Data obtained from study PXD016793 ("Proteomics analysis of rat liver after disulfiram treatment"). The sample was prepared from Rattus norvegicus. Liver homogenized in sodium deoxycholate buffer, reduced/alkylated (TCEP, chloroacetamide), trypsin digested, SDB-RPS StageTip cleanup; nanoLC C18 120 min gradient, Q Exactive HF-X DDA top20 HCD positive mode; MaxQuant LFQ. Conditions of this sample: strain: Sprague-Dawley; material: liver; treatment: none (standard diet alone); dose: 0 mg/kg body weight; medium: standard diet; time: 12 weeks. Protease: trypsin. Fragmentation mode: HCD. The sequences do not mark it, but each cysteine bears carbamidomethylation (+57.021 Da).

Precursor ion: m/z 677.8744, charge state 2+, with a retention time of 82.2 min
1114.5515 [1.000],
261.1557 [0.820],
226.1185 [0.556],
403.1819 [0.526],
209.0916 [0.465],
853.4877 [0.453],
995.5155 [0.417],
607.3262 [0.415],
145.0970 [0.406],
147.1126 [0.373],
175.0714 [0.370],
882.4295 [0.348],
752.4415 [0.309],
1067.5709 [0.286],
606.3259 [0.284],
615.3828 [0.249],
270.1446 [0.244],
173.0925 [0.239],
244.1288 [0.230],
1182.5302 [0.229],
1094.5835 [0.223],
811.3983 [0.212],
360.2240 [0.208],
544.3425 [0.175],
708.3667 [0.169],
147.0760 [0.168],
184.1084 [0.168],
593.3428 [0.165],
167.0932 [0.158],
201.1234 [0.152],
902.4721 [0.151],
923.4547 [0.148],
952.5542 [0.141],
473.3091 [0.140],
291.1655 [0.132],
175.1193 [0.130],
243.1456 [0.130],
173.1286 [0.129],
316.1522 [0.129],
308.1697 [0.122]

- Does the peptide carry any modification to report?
  No.

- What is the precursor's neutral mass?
  The m/z less the proton mass (1.00728), all multiplied by 2, is 1353.734 Da.

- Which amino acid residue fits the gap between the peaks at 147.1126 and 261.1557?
  The step is 114.0431; asparagine (N) has residue mass 114.0429 and matches it.

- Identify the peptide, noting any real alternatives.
  SSLDVTHAALVNK, probability 90%

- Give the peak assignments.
  261.1557 is y2, 403.1819 is b4, 853.4877 is y8, 995.5155 is b10, 147.1126 is y1, 175.0714 is b2, 882.4295 is b9, 752.4415 is y7, 615.3828 is y6, 270.1446 is b3-H2O, 244.1288 is y2-NH3, 1094.5835 is b11, 811.3983 is b8, 360.2240 is y3, 544.3425 is y5, 147.0760 is a2, 201.1234 is int. SL, 952.5542 is y9, 473.3091 is y4, 243.1456 is y2-H2O, 173.1286 is int. SL-CO, 316.1522 is int. SLD

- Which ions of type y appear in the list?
  y1, y2, y3, y4, y5, y6, y7, y8 and y9.

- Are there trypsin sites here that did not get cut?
  Zero missed sites.

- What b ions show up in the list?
  b2, b4, b8, b9, b10 and b11.

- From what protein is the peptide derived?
  Glycine N-acyltransferase (Glyat, Q5PQT3), residues 171 to 183.